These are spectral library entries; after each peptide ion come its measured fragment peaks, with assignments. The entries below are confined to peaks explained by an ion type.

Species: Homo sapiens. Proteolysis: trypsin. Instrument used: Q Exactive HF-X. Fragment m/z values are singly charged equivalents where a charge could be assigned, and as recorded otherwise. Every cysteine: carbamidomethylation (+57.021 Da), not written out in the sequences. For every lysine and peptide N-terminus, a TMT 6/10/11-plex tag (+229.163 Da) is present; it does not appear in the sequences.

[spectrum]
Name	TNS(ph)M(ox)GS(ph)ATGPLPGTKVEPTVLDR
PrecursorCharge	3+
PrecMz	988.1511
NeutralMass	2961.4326
  102.055 [4] imm. E
  112.087 [5] imm. R-NH3
  158.093 [4] y1-NH3
  175.119 [67] y1
  230.171 [62] tag ion
  256.128 [5] internal-TGP
  290.146 [4] y2
  303.223 [6] a1
  331.219 [11] b1
  403.230 [4] y3
  417.266 [4] a2
  445.261 [12] b2
  514.283 [16] b3-H3PO4
  700.400 [29] y6
  829.442 [6] y7
  841.499 [8] internal-PGTKVE
  1285.770 [4] y9
  1386.816 [6] y10
  1443.842 [5] y11
  1522.877 [6] y12-H2O
  1540.892 [100] y12
  1751.028 [9] y14
  1808.053 [19] y15
  1909.095 [7] y16
  1980.134 [6] y17
  2106.181 [4] y19-H3PO4
Match confidence: 95%